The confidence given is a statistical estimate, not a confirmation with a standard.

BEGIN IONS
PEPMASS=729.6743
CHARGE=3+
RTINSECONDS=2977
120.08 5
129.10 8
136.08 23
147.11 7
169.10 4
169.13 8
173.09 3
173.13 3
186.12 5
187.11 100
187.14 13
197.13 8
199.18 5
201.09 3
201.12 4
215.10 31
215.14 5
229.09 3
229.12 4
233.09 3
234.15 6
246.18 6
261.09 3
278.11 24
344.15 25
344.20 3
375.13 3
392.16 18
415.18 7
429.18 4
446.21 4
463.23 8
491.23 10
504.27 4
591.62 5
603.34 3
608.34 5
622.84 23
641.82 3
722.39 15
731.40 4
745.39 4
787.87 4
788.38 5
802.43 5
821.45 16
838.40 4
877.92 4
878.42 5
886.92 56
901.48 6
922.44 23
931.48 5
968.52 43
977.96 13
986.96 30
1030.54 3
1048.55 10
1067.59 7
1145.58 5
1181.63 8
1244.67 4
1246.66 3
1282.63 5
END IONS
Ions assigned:
129.10: y1-H2O
136.08: immonium Y
147.11: y1
169.10: AP internal
173.09: EA-CO internal
187.11: a2
201.09: EA internal
201.12: VE-CO internal
215.10: b2
229.12: VE internal
246.18: y2
344.15: b3
415.18: b4
504.27: y4
603.34: y5
641.82: y11 2+
731.40: y6
787.87: y13 2+
788.38: y13 2+ iso1
802.43: y7
838.40: y14 2+
877.92: y15-H2O 2+
878.42: y15-NH3 2+
886.92: y15 2+
922.44: y16 2+
931.48: y8
977.96: y17-H2O 2+
986.96: y17 2+
1030.54: y9
1145.58: y10
1282.63: y11
ID: DVEAPTYEHDVEAQVEEVK 99%
Mods: none | Elemental formula: C94H143N23O37 | Calculated monoisotopic mass: 2186.0015 Da | Error: -0.2 ppm | Cleavages seen: 15 of 18 | Precursor neutral mass: 2186.001 Da | Order not fixed by the main ion series: D1-V2, Y7-E8
Probably mixed in: YNNVFVNGGFISK [z=2] - y2 234.15, b2 278.11, b3 392.16, b4 491.23, y6 608.34, y7 722.39, y8 821.45, y9 968.52, y10 1067.59, y11 1181.63

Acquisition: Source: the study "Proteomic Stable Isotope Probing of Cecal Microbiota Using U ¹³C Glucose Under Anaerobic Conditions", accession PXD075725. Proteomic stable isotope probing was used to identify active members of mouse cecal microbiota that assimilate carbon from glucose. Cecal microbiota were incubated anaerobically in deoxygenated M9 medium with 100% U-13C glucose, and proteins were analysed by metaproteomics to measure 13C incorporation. The sample: organism: mouse cecal microbiota; treatment: 100% U-13C glucose labelling; medium: deoxygenated M9 medium with 0.3 g/L sodium thioglycolate; setting: anaerobic incubation. Digestion protease: trypsin. Fragmentation was carried out by HCD, with Orbitrap Fusion Lumos as the instrument.